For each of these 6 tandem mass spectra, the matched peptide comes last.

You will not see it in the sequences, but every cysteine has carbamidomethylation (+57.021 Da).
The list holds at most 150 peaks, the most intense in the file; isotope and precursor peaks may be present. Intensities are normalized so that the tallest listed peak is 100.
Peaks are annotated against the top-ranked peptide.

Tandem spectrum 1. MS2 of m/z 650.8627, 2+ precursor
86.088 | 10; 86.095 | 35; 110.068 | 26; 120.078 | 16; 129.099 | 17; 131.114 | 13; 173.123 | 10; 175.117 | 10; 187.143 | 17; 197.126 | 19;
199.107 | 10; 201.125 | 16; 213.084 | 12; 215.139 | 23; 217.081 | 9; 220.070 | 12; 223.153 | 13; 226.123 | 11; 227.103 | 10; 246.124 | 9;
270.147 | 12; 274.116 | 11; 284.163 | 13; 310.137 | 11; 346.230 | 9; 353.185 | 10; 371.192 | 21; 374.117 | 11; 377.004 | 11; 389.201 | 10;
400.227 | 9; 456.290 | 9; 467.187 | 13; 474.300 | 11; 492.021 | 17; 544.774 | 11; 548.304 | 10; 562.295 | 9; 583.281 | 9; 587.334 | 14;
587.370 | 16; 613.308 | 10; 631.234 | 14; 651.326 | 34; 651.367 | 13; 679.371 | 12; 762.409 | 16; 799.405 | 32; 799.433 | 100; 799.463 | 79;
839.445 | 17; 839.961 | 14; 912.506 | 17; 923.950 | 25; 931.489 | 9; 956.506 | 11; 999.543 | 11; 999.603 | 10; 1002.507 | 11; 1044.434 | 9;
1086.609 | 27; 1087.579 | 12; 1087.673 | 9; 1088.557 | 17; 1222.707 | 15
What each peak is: 175.117 is y1; 799.433 is y7; 912.506 is y8; 999.543 is y9; 215.139 is b2; 389.201 is b4; 197.126 is b2-H2O; 284.163 is b3-H2O; 371.192 is b4-H2O; 187.143 is a2; 86.095 is Imm-L/I
Match: LTSSLPDVEALR, probability 0.90
Modifications: none | Formula: C56H97N15O20 | Calculated monoisotopic mass: 1299.7034 Da | Error: +5.7 ppm | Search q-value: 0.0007

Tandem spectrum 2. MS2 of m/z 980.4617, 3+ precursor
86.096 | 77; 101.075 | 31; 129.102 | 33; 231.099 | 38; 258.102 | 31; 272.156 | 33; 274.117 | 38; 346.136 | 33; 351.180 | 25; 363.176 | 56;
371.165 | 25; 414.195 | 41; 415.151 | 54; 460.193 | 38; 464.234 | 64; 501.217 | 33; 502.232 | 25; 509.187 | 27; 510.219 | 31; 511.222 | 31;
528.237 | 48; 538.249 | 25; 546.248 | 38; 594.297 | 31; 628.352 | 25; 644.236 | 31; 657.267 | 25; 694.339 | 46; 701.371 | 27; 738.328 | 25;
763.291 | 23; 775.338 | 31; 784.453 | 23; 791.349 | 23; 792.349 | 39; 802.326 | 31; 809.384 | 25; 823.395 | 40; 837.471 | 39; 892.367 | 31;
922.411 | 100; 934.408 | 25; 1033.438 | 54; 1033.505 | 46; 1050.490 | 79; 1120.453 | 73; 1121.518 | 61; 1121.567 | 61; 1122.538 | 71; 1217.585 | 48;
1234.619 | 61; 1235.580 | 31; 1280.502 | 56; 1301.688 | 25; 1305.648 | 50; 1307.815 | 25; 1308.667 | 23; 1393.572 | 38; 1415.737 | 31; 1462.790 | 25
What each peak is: 464.234 is y4; 694.339 is y6; 922.411 is y8; 1050.490 is y9; 1121.518 is y10; 1234.619 is y11; 1305.648 is y12; 231.099 is b2; 546.248 is b5; 1120.453 is b10; 1280.502 is b11; 1393.572 is b12; 129.102 is y1-H2O; 791.349 is y7-NH3; 1033.438 is y9-NH3; 1217.585 is y11-NH3; 415.151 is b4-H2O; 528.237 is b5-H2O; 657.267 is b6-H2O; 460.193 is int. LEGC; 86.096 is Imm-L/I
Match: TEDSLEGCLDCLLQALAQNNTETSEK, probability 0.90
Modifications: only the fixed ones | Formula: C118H195N33O50S2 | Calculated monoisotopic mass: 2938.3172 Da | Error: +15.7 ppm | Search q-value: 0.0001

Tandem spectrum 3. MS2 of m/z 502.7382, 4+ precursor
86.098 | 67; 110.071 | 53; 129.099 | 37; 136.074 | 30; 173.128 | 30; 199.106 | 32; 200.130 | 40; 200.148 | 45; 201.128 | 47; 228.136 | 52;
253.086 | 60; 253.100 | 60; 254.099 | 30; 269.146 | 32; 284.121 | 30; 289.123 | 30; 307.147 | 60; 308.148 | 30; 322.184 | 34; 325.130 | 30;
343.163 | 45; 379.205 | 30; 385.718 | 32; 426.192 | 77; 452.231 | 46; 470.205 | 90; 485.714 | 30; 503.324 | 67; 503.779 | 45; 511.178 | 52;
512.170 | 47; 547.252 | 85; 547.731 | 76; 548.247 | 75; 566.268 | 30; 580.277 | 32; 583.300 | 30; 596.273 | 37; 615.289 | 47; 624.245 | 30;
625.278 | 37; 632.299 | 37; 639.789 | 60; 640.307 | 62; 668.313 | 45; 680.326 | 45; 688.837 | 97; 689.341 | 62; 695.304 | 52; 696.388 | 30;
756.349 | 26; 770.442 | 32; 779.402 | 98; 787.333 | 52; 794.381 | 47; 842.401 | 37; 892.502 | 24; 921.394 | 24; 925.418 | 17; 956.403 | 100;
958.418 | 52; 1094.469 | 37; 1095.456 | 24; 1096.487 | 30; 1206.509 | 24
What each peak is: 307.147 is y2; 470.205 is y3; 583.300 is y4; 956.403 is y7; 688.837 is y11(2+); 228.136 is b2; 343.163 is b3; 632.299 is b6; 566.268 is y4-NH3; 695.304 is y5-NH3; 680.326 is y11-NH3(2+); 639.789 is b12-H2O(2+); 640.307 is b12-NH3(2+); 842.401 is b15-H2O(2+); 86.098 is Imm-L/I; 110.071 is Imm-H; 136.074 is Imm-Y; 689.341 is y11(2+) isotope
Match: NLDSTTVAIHDEEIYCK, probability 0.90
Modifications: only the fixed ones | Formula: C85H134N22O32S | Calculated monoisotopic mass: 2006.9255 Da | Error: -0.9 ppm | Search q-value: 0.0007

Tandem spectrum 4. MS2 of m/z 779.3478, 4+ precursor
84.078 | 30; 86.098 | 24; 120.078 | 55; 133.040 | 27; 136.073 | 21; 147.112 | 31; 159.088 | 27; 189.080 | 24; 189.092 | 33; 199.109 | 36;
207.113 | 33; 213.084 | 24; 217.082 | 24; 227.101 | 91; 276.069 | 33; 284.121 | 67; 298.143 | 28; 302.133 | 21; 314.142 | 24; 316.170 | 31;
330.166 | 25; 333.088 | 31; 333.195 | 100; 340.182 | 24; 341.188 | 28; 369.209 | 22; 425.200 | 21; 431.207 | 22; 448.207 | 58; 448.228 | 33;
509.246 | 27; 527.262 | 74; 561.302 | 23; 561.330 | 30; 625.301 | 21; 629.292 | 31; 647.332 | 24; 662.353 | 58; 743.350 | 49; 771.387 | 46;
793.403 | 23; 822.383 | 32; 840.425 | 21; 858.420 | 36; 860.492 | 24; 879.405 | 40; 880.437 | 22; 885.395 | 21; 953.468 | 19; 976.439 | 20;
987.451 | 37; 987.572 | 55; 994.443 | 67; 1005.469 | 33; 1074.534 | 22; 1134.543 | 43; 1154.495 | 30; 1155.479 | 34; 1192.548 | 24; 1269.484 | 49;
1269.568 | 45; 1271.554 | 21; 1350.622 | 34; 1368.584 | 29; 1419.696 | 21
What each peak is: 147.112 is y1; 333.195 is y2; 448.228 is y3; 561.302 is y4; 662.353 is y5; 822.383 is y6; 879.405 is y7; 994.443 is y8; 1269.484 is y10; 1368.584 is y11; 217.082 is b2; 987.451 is b9; 316.170 is y2-NH3; 431.207 is y7-H2O(2+); 976.439 is y8-H2O; 330.166 is int. TID; 333.088 is int. CDG; 86.098 is Imm-L/I; 120.078 is Imm-F
Match: SEPDKADPFSFEGPEIVDCDGCTIDWK, probability 0.90
Modifications: only the fixed ones | Formula: C135H196N32O49S2 | Calculated monoisotopic mass: 3113.3270 Da | Error: +11.2 ppm | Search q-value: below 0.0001

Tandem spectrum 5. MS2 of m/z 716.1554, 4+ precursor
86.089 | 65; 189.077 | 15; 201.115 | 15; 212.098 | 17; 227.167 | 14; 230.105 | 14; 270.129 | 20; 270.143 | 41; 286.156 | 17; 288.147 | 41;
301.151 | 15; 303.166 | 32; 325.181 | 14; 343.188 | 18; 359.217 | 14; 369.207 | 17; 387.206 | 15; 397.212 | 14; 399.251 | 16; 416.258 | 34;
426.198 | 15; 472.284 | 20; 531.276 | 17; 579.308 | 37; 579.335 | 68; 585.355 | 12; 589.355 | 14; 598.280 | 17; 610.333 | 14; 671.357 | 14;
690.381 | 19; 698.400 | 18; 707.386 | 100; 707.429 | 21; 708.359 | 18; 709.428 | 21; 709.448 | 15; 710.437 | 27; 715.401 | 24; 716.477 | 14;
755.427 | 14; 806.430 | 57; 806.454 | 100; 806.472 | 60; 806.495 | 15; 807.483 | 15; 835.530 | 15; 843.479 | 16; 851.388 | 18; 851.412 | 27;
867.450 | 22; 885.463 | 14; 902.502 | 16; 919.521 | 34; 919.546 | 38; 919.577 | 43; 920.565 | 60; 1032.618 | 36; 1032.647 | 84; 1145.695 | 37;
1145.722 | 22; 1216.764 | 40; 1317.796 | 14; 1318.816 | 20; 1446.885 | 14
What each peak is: 416.258 is y3; 579.335 is y4; 707.386 is y5; 806.454 is y6; 919.546 is y7; 1032.618 is y8; 1145.695 is y9; 1216.764 is y10; 1317.796 is y11; 531.276 is b6; 286.156 is y2-NH3; 902.502 is y7-NH3; 270.143 is b3-H2O; 369.207 is b4-H2O; 610.333 is b7-H2O; 301.151 is int. QTA
Match: STVVGSPTSSVSTLIQTAILIVQYLQR, probability 0.90
Modifications: none | Formula: C127H217N33O41 | Calculated monoisotopic mass: 2860.5910 Da | Error: +0.5 ppm | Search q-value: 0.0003

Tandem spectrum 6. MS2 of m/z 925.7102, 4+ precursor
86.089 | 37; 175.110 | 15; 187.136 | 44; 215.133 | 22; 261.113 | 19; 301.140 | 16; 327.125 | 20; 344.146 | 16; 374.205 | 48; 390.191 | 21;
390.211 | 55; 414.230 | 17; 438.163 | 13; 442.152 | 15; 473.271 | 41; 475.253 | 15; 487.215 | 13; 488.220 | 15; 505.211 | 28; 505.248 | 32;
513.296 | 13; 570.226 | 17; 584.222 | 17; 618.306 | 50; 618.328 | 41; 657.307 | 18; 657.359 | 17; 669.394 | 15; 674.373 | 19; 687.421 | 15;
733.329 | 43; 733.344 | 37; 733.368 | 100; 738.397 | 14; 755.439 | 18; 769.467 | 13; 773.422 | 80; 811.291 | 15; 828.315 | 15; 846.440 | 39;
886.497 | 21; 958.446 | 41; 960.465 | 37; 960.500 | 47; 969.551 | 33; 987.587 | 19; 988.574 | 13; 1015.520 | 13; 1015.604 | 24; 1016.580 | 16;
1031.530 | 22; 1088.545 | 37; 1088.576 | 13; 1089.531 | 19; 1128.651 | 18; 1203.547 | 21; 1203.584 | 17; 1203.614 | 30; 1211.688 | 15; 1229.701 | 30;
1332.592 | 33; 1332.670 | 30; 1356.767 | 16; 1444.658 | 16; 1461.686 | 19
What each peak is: 390.211 is y3; 505.248 is y4; 618.328 is y5; 733.344 is y6; 846.440 is y7; 960.465 is y8; 1031.530 is y9; 1088.545 is y10; 1203.547 is y11; 1332.592 is y12; 475.253 is b4; 687.421 is b6; 1229.701 is b11; 488.220 is y4-NH3; 669.394 is b6-H2O; 969.551 is b9-H2O; 1211.688 is b11-H2O; 344.146 is int. DLD
Match: TLPYLVSNVIELLDVDPNDQEEDGANIDLDSQR, probability 0.90
Modifications: none | Formula: C158H251N41O61 | Calculated monoisotopic mass: 3698.7799 Da | Error: +8.6 ppm | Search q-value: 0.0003

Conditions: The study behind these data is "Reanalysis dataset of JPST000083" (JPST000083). Sample origin: Homo sapiens. Deep proteome profiling of a human induced pluripotent stem cell line by single-shot LC-MS/MS on a two-meter monolithic silica C18 capillary column without prefractionation. there are no experimental groups. Digestion enzyme: trypsin. Instrument for these spectra: TripleTOF 5600.